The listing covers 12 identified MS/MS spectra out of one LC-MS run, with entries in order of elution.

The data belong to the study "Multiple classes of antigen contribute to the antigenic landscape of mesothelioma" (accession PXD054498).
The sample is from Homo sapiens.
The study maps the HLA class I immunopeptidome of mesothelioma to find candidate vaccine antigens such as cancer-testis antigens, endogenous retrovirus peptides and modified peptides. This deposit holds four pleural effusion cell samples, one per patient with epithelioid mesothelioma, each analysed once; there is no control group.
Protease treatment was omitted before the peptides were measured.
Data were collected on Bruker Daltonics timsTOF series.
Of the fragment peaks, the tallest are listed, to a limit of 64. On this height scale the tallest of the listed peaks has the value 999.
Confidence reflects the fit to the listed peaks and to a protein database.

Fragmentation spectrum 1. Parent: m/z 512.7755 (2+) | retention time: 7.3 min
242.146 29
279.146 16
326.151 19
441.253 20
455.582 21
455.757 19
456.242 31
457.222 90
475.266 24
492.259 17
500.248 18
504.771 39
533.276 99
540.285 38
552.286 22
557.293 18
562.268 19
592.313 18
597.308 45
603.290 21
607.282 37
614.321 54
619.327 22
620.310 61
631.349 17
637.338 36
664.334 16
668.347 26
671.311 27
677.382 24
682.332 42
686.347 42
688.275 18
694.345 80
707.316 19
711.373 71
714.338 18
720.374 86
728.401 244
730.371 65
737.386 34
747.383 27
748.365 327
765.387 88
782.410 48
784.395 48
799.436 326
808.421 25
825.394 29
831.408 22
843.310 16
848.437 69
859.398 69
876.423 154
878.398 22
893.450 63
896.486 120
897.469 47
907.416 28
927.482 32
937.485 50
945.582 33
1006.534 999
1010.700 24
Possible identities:
#1 QPAPRSQQL	0.99
Precursor error: -9.5 ppm
Intensity explained: 43%
Explained peaks:
242.146: y2-H2O
279.146: b3-H2O
500.248: internal-RSQQ
533.276: b5-NH3
597.308: internal-PRSQQ
614.321: y5-NH3
619.327: b6-H2O
620.310: b6-NH3
631.349: y5
637.338: b6
711.373: y6-NH3
728.401: y6
747.383: b7-H2O
748.365: b7-NH3
765.387: b7
782.410: y7-NH3
799.436: y7
876.423: b8-NH3
893.450: b8
896.486: y8

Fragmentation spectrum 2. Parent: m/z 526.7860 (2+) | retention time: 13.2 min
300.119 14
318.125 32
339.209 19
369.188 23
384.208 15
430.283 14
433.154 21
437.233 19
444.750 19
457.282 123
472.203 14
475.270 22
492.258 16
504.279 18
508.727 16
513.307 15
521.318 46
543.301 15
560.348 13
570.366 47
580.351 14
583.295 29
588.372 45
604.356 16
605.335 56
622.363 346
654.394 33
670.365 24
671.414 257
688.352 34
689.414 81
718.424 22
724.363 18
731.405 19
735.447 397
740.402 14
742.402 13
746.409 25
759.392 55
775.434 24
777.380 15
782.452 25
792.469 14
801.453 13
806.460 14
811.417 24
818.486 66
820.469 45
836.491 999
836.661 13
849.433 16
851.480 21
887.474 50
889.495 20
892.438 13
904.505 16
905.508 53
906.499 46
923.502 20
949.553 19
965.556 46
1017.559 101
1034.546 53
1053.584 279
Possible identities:
#1 SETLTRAKF	0.99
Precursor error: -8.3 ppm
Intensity explained: 59%
Explained peaks:
300.119: b3-H2O
318.125: b3
457.282: internal-TRAK
504.279: y4-NH3
521.318: y4
604.356: y5-H2O
605.335: y5-NH3
622.363: y5
670.365: b6-H2O
688.352: b6
718.424: y6-NH3
731.405: a7
735.447: y6
759.392: b7
818.486: y7-H2O
836.491: y7
887.474: b8
965.556: y8

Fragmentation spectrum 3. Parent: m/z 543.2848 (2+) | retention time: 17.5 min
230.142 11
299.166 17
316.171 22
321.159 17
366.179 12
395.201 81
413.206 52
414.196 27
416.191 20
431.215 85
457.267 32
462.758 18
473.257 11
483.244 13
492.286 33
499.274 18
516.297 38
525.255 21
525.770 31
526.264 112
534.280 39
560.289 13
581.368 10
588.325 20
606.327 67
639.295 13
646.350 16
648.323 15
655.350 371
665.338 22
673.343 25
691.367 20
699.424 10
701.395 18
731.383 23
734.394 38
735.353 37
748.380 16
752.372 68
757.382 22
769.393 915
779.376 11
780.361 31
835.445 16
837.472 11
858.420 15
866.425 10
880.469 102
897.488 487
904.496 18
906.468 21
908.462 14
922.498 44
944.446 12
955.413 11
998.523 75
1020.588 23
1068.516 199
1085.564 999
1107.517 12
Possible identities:
#1 STKNIFGRY	0.99
Precursor error: -10.6 ppm
Intensity explained: 77%
Explained peaks:
299.166: b3-H2O
321.159: y2-NH3
366.179: b7-NH3(2+)
395.201: y3
413.206: b4-H2O
414.196: b4-NH3
431.215: b4
457.267: internal-TKNI
525.255: y4-NH3
534.280: precursor-H2O(2+)
655.350: y5
673.343: b6-H2O
691.367: b6
731.383: b7-NH3
748.380: b7
752.372: y6-NH3
769.393: y6
880.469: y7-NH3
897.488: y7
904.496: b8
998.523: y8
1085.564: precursor

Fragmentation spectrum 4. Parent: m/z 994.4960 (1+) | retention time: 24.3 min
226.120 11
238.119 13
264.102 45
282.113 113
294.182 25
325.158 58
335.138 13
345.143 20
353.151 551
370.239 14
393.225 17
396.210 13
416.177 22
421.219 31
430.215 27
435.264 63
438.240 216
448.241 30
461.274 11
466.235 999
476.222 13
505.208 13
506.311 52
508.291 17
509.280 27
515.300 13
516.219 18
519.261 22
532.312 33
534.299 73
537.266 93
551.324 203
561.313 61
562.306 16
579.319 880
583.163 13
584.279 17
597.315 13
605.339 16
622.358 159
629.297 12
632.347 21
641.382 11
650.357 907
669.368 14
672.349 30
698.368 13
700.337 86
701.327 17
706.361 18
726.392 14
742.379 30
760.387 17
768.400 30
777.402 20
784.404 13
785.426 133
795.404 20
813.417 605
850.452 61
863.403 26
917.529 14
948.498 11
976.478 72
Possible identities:
#1 SGHAIIAYY	0.99
Precursor error: -3.3 ppm
Intensity explained: 82%
Explained peaks:
282.113: b3
325.158: a4
335.138: b4-H2O
345.143: y2
353.151: b4
416.177: y3
435.264: internal-HAII
438.240: a5
461.274: internal-IIAY
466.235: b5
551.324: a6
561.313: b6-H2O
579.319: b6
622.358: a7
632.347: b7-H2O
650.357: b7
785.426: a8
795.404: b8-H2O
813.417: b8
976.478: precursor-H2O

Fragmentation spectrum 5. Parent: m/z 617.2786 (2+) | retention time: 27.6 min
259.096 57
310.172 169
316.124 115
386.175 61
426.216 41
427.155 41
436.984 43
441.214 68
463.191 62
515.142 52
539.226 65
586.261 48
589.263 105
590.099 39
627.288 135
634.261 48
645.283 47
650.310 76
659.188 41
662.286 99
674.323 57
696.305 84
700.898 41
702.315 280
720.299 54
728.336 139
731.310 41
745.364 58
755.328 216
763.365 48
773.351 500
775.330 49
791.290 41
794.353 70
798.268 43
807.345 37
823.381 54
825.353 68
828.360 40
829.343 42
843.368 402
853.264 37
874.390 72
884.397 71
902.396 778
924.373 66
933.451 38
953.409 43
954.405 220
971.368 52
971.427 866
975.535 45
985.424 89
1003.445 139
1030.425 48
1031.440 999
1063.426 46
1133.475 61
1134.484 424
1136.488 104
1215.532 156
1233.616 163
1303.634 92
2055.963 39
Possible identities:
#1 VYQDTWMKY	0.99
Precursor error: -8.9 ppm
Intensity explained: 33%
Explained peaks:
310.172: y2
441.214: y3
589.263: b5-H2O
627.288: y4
728.336: y5
775.330: b6-H2O
825.353: y6-H2O
843.368: y6
924.373: b7
953.409: y7-H2O
954.405: y7-NH3
971.427: y7
1134.484: y8

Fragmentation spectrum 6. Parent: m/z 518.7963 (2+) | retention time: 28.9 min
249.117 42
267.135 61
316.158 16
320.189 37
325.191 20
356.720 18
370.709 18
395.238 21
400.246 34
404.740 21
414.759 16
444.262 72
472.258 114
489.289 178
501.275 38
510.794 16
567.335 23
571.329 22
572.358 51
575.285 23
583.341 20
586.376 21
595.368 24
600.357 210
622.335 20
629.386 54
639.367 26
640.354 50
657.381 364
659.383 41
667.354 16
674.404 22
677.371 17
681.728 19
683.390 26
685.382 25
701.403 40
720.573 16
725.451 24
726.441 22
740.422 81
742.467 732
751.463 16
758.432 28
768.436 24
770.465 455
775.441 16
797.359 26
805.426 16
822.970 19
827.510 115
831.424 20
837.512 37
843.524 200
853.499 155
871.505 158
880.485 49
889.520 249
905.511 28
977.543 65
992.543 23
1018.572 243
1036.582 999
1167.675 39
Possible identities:
#1 RPAFKGLTF	0.99
Precursor error: -8.2 ppm
Intensity explained: 70%
Explained peaks:
249.117: y2-H2O
267.135: y2
316.158: internal-PAF
320.189: b6-H2O(2+)
325.191: b3
400.246: internal-KGLT
444.262: a4
472.258: b4
501.275: internal-PAFKG
572.358: a5
583.341: b5-NH3
600.357: b5
629.386: a6
639.367: b6-H2O
640.354: b6-NH3
657.381: b6
742.467: a7
770.465: b7
843.524: a8
853.499: b8-H2O
871.505: b8
880.485: y8
1036.582: precursor

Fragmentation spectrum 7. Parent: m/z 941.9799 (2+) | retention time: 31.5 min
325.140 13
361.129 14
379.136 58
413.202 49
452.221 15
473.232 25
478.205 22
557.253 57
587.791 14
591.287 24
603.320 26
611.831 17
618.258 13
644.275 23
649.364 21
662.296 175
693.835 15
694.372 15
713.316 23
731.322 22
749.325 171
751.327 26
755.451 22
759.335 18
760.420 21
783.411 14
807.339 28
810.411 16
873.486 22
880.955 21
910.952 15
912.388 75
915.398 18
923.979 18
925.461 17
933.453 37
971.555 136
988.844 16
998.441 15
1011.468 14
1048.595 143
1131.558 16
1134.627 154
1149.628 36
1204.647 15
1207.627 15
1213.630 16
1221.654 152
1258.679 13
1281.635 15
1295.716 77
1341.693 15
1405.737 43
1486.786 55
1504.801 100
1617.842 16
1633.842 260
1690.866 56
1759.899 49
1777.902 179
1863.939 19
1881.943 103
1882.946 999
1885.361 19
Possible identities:
#1 APITGYRIVYSPSVEGSS	0.99
Precursor error: -1.1 ppm
Intensity explained: 76%
Explained peaks:
361.129: y4-H2O
379.136: y4
413.202: internal-PSVE
478.205: y5
557.253: internal-PSVEGS
603.320: b6
644.275: y7-H2O
662.296: y7
694.372: b13-H2O(2+)
731.322: y8-H2O
749.325: y8
880.955: b17-NH3(2+)
912.388: y9
933.453: precursor-NH3(2+)
971.555: b9
1011.468: y10
1134.627: b10
1204.647: b11-NH3
1221.654: b11
1405.737: b13
1486.786: b14-H2O
1504.801: b14
1633.842: b15
1690.866: b16
1759.899: b17-H2O
1777.902: b17
1882.946: precursor

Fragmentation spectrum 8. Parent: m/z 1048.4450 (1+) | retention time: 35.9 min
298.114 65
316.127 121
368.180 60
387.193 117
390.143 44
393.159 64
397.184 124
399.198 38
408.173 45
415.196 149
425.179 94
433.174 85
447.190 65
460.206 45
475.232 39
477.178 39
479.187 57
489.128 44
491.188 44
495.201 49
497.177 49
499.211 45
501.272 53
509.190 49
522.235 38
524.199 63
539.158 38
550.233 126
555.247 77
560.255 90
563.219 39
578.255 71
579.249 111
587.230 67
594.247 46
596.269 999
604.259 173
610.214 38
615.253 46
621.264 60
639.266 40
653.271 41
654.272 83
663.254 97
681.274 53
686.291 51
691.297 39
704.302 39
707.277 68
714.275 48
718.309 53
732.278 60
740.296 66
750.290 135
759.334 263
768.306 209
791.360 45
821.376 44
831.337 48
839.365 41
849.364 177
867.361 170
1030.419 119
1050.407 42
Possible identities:
#1 GTMYPMSVY	0.99
Precursor error: -2.7 ppm
Intensity explained: 52%
Explained peaks:
316.127: internal-PMS
368.180: y3
415.196: internal-PMSV
479.187: internal-YPMS
499.211: y4
522.235: a5
550.233: b5
578.255: y5-H2O
596.269: y5
653.271: a6
663.254: b6-H2O
681.274: b6
750.290: b7-H2O
759.334: y6
768.306: b7
839.365: a8
849.364: b8-H2O
867.361: b8
1030.419: precursor-H2O

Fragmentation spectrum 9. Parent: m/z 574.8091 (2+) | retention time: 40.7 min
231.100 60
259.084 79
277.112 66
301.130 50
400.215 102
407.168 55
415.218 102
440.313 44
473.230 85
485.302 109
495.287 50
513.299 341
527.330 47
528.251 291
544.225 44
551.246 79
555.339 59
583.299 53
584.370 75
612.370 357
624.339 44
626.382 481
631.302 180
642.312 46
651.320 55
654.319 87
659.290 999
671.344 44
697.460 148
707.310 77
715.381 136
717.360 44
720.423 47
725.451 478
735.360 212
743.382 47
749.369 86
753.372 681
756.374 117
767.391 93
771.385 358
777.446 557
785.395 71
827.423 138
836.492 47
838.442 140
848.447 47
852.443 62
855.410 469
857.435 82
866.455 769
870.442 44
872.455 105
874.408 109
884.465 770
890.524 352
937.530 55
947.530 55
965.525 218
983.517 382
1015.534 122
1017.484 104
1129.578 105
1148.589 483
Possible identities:
#1 EEIGDKVLVF	0.99
Precursor error: -7.7 ppm
Intensity explained: 39%
Explained peaks:
231.100: a2
259.084: b2
400.215: internal-GDKV
440.313: internal-KVLV
544.225: b5
654.319: b6-H2O
720.423: y6
743.382: a7
753.372: b7-H2O
771.385: b7
777.446: y7
866.455: b8-H2O
884.465: b8
890.524: y8
965.525: b9-H2O
983.517: b9

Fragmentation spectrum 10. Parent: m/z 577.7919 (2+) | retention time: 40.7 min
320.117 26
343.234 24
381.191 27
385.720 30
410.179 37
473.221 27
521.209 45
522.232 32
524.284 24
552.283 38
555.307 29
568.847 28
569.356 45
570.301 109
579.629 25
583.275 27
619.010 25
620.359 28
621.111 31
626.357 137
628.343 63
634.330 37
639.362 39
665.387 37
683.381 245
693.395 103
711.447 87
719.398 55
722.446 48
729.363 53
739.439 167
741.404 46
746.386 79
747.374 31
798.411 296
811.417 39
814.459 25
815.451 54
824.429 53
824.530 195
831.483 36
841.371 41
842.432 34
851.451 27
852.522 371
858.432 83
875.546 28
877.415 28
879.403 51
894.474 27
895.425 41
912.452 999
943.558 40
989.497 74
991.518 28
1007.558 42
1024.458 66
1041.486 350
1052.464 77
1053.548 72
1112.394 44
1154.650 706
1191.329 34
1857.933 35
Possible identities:
#1 LENDIRTFF	0.99
Precursor error: -6.5 ppm
Intensity explained: 39%
Explained peaks:
552.283: y4-H2O
570.301: y4
683.381: y5
798.411: y6
824.429: b7-H2O
842.432: b7
895.425: y7-NH3
912.452: y7
989.497: b8
1024.458: y8-NH3
1041.486: y8

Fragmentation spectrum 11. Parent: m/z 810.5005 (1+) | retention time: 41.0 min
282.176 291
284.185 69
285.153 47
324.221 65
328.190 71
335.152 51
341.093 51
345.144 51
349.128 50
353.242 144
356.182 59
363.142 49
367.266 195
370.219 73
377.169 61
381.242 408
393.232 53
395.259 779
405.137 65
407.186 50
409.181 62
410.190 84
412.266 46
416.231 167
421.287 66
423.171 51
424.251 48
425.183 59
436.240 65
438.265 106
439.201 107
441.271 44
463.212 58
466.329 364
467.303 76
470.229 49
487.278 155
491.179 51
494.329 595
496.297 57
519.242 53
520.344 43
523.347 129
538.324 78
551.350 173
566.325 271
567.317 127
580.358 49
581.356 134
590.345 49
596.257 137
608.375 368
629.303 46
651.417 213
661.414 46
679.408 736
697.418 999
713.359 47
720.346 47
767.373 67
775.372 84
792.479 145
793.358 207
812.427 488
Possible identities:
#1 IPIAVGGAL	0.98
Precursor error: -9.7 ppm
Intensity explained: 58%
Explained peaks:
282.176: internal-PIA
285.153: internal-AVGG
324.221: b3
367.266: a4
381.242: internal-PIAV
395.259: b4
438.265: internal-PIAVG
466.329: a5
487.278: y6
494.329: b5
551.350: b6
608.375: b7
651.417: a8
679.408: b8
697.418: y8
792.479: precursor-H2O

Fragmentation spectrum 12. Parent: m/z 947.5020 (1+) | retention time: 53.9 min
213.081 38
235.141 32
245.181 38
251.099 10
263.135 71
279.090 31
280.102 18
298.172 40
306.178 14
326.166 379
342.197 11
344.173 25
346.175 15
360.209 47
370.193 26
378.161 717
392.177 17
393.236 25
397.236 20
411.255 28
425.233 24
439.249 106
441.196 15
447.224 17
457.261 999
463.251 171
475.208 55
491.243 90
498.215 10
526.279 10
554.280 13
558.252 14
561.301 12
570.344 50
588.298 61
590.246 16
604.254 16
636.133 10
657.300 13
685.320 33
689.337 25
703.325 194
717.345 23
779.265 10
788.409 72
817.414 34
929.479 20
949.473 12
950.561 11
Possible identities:
#1 VYDIPDLL	0.99
Precursor error: -6.8 ppm
Intensity explained: 84%
Explained peaks:
213.081: internal-PD
235.141: a2
245.181: y2
251.099: internal-YD-CO
263.135: b2
279.090: internal-YD
326.166: internal-DIP
342.197: y3-H2O
360.209: y3
378.161: b3
392.177: internal-YDI
439.249: y4-H2O
441.196: internal-DIPD
457.261: y4
463.251: a4
491.243: b4
570.344: y5
588.298: b5
685.320: b6-H2O
703.325: b6
929.479: precursor-H2O